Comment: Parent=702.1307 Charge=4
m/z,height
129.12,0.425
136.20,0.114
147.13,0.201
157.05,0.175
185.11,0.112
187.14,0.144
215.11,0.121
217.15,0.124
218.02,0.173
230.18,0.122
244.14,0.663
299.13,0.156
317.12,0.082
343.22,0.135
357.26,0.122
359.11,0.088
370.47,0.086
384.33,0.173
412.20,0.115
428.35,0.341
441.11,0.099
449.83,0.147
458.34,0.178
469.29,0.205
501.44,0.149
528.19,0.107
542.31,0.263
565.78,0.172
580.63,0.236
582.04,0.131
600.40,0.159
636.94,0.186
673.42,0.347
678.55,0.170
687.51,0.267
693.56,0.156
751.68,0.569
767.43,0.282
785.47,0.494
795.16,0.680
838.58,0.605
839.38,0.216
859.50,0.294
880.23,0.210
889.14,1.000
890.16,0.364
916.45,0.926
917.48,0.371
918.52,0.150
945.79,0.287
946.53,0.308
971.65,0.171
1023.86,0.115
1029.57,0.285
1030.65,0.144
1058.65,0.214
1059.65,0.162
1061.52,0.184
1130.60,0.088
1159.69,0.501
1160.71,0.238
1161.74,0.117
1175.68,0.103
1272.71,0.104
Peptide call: KPSGVGASTMITSSGATITSGSATLGKIPK
Reliability: 99%
Elemental formula: C119H209N33O42S | Calculated monoisotopic mass: 2804.4954 Da | Mass error: -0.6 ppm | Order taken from the database: K1-S3, G4-V5, G6-A7, G15-A16, S22-L25, G26-K27
Fragment assignments: 129.12 [y1-H2O]; 147.13 [y1]; 157.05 [b3^2]; 244.14 [y2]; 299.13 [b7^2]; 357.26 [y3]; 469.29 [b5]; 501.44 [y16^3]; 542.31 [y5]; 565.78 [b12^2]; 636.94 [y13^2]; 687.51 [y14^2]; 751.68 [y16^2]; 767.43 [b17^2 or b9-H2O]; 785.47 [b9]; 795.16 [y17^2]; 838.58 [y18^2]; 889.14 [y19^2]; 916.45 [b10]; 917.48 [b10 M+1]; 945.79 [y20^2]; 946.53 [b21^2]; 971.65 [y10]; 1029.57 [b11]; 1030.65 [b11 M+1]; 1058.65 [y11]; 1059.65 [y11 M+1]; 1061.52 [y22^2]; 1130.60 [b12]; 1159.69 [y12]; 1160.71 [y12 M+1]; 1272.71 [y13 or b28-H2O^2]

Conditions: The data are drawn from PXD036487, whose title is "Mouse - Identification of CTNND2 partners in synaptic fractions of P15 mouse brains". The biological material was derived from Mus musculus. Recorded for this sample: strain: Swiss; material: brain synaptic membrane fraction; time: postnatal day 15. Protease for the digest: trypsin. Setup: Orbitrap Fusion, HCD. Low-resolution MS/MS; allow 0.5 m/z on fragment masses.